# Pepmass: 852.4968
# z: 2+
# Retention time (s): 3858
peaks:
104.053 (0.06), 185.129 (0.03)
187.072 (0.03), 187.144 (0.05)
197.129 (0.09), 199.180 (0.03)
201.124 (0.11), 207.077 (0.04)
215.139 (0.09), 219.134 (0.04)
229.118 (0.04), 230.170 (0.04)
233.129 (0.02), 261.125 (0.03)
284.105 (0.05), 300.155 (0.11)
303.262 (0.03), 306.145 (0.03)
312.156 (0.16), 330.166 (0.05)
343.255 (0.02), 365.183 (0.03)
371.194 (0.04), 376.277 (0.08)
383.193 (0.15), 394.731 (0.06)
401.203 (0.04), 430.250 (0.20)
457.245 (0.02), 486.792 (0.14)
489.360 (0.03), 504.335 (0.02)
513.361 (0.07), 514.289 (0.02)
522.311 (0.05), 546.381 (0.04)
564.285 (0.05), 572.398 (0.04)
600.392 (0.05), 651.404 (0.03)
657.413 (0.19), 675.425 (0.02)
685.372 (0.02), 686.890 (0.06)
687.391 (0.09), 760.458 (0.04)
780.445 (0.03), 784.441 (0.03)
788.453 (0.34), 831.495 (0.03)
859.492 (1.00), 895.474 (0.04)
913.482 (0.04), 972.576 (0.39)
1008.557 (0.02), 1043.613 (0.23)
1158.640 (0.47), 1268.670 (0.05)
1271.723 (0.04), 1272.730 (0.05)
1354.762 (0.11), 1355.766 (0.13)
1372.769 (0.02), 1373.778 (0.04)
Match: [TMT6plex]-LGLSGMAIADITLLS, probability 99%
Modified residues: a TMT 6/10/11-plex tag on the N-terminus; Calculated mass: 1702.9742 Da; Mass error: +2.8 ppm; Backbone bonds with an ion: 12 of 14; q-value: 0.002; Neutral mass: 1702.979 Da; Termini: one end was not made by the enzyme; Residues the ladder does not order: G2-L3, L14-S15
Matched peaks: 104.053: imm M, 185.129: int(AI), 187.072: int(AD), 187.144: int(IT-CO), 197.129: int(IT-H2O), 201.124: y2-H2O, 215.139: int(IT), 219.134: y2, 229.118: int(DI), 230.170: cleaved tag, 300.155: int(IAD), 312.156: int(DIT-H2O), 330.166: int(DIT), 343.255: b1, 371.194: int(AIAD), 401.203: int(ADIT), 513.361: b3, 572.398: a4, 600.392: b4, 657.413: b5, 760.458: a6, 788.453: b6, 831.495: a7, 859.492: b7, 972.576: b8, 1043.613: b9, 1158.640: b10, 1271.723: b11, 1272.730: b11 M+1, 1354.762: b12-H2O, 1355.766: b12-H2O M+1, 1372.769: b12, 1373.778: b12 M+1

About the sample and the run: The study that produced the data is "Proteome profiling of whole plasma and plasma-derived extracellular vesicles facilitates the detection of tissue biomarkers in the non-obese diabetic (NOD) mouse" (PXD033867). The sample under study is from Mus musculus. Experimental condition: strain: NOD; fraction: HiRIEF fraction 02. The protein sample was treated with trypsin for digestion. The fragmentation method was HCD, and the measurements were made on Q Exactive HF.